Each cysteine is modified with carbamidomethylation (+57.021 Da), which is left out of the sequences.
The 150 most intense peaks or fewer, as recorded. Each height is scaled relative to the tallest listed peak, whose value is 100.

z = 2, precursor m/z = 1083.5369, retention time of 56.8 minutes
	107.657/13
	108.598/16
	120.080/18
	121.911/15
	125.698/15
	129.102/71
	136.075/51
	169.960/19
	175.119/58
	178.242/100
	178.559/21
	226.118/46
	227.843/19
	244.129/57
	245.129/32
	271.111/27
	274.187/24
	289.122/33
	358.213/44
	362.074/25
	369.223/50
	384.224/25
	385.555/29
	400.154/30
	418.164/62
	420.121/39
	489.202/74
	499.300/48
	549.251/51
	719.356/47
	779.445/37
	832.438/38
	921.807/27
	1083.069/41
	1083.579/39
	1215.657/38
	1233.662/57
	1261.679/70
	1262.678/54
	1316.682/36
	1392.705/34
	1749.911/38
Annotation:
ion	m/z
y5	549.251
y7 +GI	719.356
y8 +I	832.438
y12	1215.657
b2 +(+42.01)-VM(+15.99)	289.122
b3 +E	418.164
b4 +A	489.202
y1-H2O	129.102
b2-H2O	271.111
b3-H2O	400.154
int GLNV	384.224
imm. Y	136.075
First choice: (+42.01)-VM(+15.99)EAYEGLGLNVIGIDASEK - low
Measured neutral mass: 2165.059 Da

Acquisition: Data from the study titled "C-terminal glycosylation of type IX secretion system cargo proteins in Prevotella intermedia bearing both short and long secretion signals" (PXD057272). The material is from Prevotella intermedia ATCC 25611 = DSM 20706. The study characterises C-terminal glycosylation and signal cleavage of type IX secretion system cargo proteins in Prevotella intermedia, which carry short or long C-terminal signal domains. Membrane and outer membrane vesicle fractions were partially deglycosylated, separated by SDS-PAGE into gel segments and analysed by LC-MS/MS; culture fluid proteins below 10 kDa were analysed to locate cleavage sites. Sample conditions: strain: ATCC 25611; medium: brain-heart infusion and tryptic soy broth with hemin, vitamin K and cysteine; time: 24 h growth. Enzyme: trypsin. Recorded on Orbitrap Fusion Lumos.